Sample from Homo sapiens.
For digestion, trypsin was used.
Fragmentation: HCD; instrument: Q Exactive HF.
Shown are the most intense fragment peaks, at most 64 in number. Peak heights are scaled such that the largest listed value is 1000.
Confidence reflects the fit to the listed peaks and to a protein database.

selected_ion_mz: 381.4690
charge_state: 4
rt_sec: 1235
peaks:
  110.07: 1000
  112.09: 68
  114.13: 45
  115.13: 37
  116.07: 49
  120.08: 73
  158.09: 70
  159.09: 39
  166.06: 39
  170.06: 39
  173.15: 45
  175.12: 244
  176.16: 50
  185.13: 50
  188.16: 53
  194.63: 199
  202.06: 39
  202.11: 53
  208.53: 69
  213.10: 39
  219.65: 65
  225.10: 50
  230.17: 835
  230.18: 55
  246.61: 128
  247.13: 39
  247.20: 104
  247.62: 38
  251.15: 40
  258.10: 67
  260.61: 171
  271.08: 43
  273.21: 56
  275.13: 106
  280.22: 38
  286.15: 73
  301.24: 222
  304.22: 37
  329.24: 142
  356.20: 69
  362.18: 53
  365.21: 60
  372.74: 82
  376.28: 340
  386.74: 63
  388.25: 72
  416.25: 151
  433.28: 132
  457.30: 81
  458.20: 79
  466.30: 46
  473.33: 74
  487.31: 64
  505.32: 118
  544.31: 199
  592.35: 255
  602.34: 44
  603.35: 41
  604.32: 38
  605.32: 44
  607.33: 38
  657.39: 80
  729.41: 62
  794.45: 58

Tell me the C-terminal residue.
K, that is, lysine.

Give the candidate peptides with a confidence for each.
  [TMT6plex]-WQIHHSEK[TMT6plex] - 99%

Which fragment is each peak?
imm(H) = 110.07, imm(W) = 159.09, cleaved tag = 230.17, y4-H2O^2 = 356.20, y4^2 = 365.21, y1 = 376.28, a1 = 388.25, b1 = 416.25, y2-H2O = 487.31, y2 = 505.32, b2 = 544.31, y3 = 592.35, b3 = 657.39, y4 = 729.41, b4 = 794.45

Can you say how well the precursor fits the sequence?
The calculated m/z comes out at 381.4687, for an error of +0.7 ppm.

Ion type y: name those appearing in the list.
y1, y2, y3 and y4.

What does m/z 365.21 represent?
m/z 365.21 represents y4^2, namely the last 4 residues (HSEK), charge 2+.

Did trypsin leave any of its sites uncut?
The peptide contains none.